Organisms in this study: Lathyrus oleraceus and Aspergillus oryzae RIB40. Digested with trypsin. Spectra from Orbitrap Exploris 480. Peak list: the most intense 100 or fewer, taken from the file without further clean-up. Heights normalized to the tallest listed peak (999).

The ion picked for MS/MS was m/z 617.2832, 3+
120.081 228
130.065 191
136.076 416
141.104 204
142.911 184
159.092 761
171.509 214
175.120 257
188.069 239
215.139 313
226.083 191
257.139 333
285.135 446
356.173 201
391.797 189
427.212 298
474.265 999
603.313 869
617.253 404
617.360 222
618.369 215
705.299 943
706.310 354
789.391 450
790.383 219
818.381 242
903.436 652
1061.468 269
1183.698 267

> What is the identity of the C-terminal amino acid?
R (arginine).

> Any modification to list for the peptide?
Nope.

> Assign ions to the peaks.
175.120 -> y_1, 474.265 -> y_4, 603.313 -> y_5, 789.391 -> y_6, 903.436 -> y_7, 285.135 -> b_2, 356.173 -> b_3, 427.212 -> b_4, 705.299 -> b_6, 818.381 -> b_7, 1061.468 -> b_9, 257.139 -> a_2, 120.081 -> immonium F, 136.076 -> immonium Y, 159.092 -> immonium W

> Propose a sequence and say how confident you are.
#1 HFAAYDLENWEGIER: 0.90

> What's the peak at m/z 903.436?
The peak at m/z 903.436 belongs to y_7, i.e. the last 7 residues (NWEGIER), charge 1+.